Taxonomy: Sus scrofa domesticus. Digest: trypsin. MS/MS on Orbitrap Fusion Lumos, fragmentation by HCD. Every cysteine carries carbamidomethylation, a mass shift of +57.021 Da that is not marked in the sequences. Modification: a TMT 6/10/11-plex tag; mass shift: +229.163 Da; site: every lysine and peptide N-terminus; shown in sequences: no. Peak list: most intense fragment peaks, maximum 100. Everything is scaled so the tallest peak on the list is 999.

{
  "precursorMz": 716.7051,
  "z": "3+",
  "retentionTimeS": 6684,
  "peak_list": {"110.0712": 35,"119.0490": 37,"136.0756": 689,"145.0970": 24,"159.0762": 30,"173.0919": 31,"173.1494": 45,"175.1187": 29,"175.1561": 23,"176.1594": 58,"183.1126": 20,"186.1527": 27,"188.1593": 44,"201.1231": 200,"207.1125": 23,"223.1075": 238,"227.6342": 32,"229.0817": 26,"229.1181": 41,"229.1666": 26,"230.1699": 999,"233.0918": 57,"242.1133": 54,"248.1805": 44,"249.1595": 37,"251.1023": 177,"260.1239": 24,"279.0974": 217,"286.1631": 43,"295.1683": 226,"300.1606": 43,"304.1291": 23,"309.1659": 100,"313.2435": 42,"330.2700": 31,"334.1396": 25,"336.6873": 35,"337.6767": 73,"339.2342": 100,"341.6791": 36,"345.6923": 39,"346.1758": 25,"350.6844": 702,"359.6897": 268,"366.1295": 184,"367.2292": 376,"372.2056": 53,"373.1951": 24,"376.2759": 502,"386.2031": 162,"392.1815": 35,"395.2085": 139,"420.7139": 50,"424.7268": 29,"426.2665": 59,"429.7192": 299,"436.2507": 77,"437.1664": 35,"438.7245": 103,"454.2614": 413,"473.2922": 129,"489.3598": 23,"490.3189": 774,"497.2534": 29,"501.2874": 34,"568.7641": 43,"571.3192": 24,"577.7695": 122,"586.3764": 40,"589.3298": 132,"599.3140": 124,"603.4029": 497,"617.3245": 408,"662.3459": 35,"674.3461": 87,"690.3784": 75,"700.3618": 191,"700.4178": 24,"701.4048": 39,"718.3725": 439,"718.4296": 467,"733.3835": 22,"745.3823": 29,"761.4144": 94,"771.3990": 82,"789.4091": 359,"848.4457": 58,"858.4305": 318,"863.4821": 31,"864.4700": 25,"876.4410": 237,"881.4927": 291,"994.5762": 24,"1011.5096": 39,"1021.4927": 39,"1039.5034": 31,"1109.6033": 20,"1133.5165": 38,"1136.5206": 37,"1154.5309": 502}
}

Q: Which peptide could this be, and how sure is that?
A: HSYTASYDIYDLNK - 0.99

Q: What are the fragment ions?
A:
- imm(H), 110.0712
- imm(Y), 136.0756
- internal TA-CO, 145.0970
- internal AS, 159.0762
- internal TA, 173.0919
- internal DI-CO, 201.1231
- internal SY-CO, 223.1075
- b2++, 227.6342
- internal DI, 229.1181
- intact tag, 230.1699
- internal SY-H2O, 233.0918
- internal TAS-H2O, 242.1133
- internal SY, 251.1023
- internal TAS, 260.1239
- internal YD, 279.0974
- b3-H2O++, 300.1606
- b3++, 309.1659
- a1+, 339.2342
- b4-H2O++, 350.6844
- b4++, 359.6897
- internal SYD, 366.1295
- b1+, 367.2292
- y1+, 376.2759
- b5-H2O++, 386.2031
- internal YDI, 392.1815
- b5++, 395.2085
- a2+, 426.2665
- b6-H2O++, 429.7192
- b2-H2O+, 436.2507
- internal ASYD, 437.1664
- b6++, 438.7245
- b2+, 454.2614
- y2-NH3+, 473.2922
- y2+, 490.3189
- b8-H2O++, 568.7641
- b8++, 577.7695
- y3-NH3+, 586.3764
- a3+, 589.3298
- b3-H2O+, 599.3140
- y3+, 603.4029
- b3+, 617.3245
- a4+, 690.3784
- b4-H2O+, 700.3618
- y4-H2O+, 700.4178
- y4-NH3+, 701.4048
- b4+, 718.3725
- y4+, 718.4296
- a5+, 761.4144
- b5-H2O+, 771.3990
- b5+, 789.4091
- a6+, 848.4457
- b6-H2O+, 858.4305
- y5-H2O+, 863.4821
- y5-NH3+, 864.4700
- b6+, 876.4410
- y5+, 881.4927
- y6+, 994.5762
- a7+, 1011.5096
- b7-H2O+, 1021.4927
- b7+, 1039.5034
- y7+, 1109.6033
- b8-H2O+, 1136.5206
- b8+, 1154.5309

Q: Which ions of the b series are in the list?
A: b1, b2, b3, b4, b5, b6, b7 and b8.

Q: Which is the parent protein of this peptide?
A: Dipeptidyl peptidase 4 (DPP4, P22411), residues 126 to 139 (other genes whose proteins hold it: 17).